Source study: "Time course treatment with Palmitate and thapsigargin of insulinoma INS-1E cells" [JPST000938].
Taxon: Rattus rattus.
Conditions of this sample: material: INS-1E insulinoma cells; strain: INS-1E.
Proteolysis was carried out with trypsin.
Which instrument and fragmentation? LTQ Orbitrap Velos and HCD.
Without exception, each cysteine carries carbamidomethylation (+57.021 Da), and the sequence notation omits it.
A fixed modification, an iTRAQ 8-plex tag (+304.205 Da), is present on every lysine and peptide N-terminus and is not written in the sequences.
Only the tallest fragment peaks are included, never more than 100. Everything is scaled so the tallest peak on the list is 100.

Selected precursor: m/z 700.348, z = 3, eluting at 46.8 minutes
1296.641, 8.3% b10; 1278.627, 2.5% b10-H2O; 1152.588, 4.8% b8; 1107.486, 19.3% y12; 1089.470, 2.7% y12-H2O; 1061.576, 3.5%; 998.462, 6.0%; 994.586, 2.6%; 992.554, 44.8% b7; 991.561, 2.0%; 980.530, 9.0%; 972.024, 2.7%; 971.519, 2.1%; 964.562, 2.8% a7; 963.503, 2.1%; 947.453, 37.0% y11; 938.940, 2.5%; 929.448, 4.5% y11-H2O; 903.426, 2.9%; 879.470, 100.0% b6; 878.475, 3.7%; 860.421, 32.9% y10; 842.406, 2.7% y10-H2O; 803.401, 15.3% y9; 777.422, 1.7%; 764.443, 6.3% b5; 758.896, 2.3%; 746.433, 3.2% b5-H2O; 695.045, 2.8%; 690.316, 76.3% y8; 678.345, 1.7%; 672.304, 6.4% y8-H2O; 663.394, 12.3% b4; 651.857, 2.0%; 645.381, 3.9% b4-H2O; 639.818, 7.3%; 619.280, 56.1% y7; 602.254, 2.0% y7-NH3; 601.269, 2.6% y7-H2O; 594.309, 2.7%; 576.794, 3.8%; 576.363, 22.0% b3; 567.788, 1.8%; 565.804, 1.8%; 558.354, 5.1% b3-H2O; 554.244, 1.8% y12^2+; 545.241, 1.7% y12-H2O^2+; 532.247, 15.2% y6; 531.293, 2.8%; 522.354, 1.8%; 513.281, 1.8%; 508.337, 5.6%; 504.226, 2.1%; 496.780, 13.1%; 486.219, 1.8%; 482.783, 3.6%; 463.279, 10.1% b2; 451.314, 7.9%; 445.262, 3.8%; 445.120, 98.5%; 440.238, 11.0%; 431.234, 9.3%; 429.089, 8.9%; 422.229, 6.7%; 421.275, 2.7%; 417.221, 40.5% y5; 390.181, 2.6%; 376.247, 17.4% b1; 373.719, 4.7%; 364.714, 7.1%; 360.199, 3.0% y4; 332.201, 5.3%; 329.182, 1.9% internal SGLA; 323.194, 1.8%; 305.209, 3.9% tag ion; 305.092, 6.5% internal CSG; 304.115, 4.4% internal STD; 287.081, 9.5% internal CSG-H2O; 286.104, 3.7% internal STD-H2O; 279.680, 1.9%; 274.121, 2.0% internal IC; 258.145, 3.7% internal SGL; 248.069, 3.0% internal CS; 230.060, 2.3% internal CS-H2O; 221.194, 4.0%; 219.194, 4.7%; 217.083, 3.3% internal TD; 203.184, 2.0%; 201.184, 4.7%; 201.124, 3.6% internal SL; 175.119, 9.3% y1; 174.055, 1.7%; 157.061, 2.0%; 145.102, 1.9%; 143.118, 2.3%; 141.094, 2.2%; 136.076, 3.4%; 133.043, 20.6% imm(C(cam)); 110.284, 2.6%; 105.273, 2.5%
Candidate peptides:
1. ASLSTDICSGLASDGGGAR [very strong]
Elemental formula: C77[13C]7H143N26[15N]O33S
Monoisotopic mass: 2098.0268 Da
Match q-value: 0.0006
Precursor neutral mass: 2098.022 Da
Order taken from the database: G16-A18